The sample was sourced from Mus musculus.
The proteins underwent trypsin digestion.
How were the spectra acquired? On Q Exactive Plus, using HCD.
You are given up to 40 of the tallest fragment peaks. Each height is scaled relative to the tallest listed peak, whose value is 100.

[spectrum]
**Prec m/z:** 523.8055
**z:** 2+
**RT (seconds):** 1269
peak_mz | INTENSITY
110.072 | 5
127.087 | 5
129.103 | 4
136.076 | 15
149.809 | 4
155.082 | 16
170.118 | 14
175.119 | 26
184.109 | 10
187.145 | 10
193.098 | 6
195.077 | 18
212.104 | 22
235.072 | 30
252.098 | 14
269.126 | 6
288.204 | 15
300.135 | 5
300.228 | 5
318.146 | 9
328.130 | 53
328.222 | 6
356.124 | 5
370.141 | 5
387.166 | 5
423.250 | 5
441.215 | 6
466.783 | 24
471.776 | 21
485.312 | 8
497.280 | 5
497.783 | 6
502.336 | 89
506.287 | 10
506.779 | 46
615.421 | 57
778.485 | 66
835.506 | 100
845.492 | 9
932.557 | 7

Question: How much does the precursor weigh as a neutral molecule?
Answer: By the relation M = (m/z − 1.00728) × 2, M is 1045.596 Da.

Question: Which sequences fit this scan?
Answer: NPGYIK[+86.0368]LR
Certainty: 90%

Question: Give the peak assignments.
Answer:
- 175.119: y1
- 288.204: y2
- 502.336: y3
- 615.421: y4
- 778.485: y5
- 835.506: y6
- 932.557: y7
- 466.783: y7^2+
- 212.104: b2
- 269.126: b3
- 485.312: y3-17
- 195.077: b2-17
- 252.098: b3-17
- 184.109: a2
- 127.087: internal PG-28
- 155.082: internal PG
- 300.228: internal IK[+86.0368]-28
- 318.146: internal PGY
- 328.222: internal IK[+86.0368]
- 136.076: Imm-Y